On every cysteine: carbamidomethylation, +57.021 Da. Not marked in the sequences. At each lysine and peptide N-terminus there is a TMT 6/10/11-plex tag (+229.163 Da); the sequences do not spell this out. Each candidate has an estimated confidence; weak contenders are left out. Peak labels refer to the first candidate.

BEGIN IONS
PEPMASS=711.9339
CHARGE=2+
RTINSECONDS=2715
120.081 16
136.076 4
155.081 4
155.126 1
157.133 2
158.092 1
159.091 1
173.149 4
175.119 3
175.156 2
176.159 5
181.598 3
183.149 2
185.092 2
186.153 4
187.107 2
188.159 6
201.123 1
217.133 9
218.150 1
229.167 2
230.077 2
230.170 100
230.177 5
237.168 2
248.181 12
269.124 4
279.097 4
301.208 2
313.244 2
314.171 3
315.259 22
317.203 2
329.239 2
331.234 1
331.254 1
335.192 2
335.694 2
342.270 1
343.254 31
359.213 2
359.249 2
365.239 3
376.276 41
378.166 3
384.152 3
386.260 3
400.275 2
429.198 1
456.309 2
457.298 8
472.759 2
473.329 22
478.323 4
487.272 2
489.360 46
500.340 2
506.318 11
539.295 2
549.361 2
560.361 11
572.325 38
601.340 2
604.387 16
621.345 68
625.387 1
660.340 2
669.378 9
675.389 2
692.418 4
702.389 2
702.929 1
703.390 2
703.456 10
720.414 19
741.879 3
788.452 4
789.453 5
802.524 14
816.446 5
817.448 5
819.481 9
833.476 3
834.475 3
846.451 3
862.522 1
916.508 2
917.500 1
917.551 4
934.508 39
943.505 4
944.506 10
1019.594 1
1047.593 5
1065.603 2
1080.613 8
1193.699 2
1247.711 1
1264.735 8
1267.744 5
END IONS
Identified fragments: immonium Y at 136.076 | tag ion at 230.170 | int. YD at 279.097 | int. DVV at 314.171 | a1 at 315.259 | b1 at 343.254 | y1-NH3 at 359.249 | y1 at 376.276 | int. YDV at 378.166 | int. DVVD at 429.198 | a2 at 478.323 | y2 at 489.360 | b2 at 506.318 | y3 at 604.387 | b3 at 621.345 | a4 at 692.418 | precursor-H2O^2 at 702.929 | y4 at 703.456 | b4 at 720.414 | y5 at 802.524 | b5 at 819.481 | y6 at 917.551 | b6 at 934.508 | a7 at 1019.594 | b7 at 1047.593 | y7 at 1080.613
Possible peptides:
- LYDVVDIK | almost certain
PTMs: only the fixed ones
Chemical formula: C61[13C]8H113N11[15N]2O18
Calculated mass: 1421.8536 Da
Precursor mass error: -0.2 ppm
Intensity explained: 61%
Cleavages seen: 7 of 7
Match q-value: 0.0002
Protein: Ganglioside-induced differentiation-associated-protein 2 (Gdap2, Q66H63)
Species: Rattus norvegicus

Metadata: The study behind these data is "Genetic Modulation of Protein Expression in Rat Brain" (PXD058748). In terms of species, the sample is from Rattus norvegicus. The sample: material: whole brain. Protease for the digest: trypsin. MS/MS on Orbitrap Fusion, fragmentation by HCD.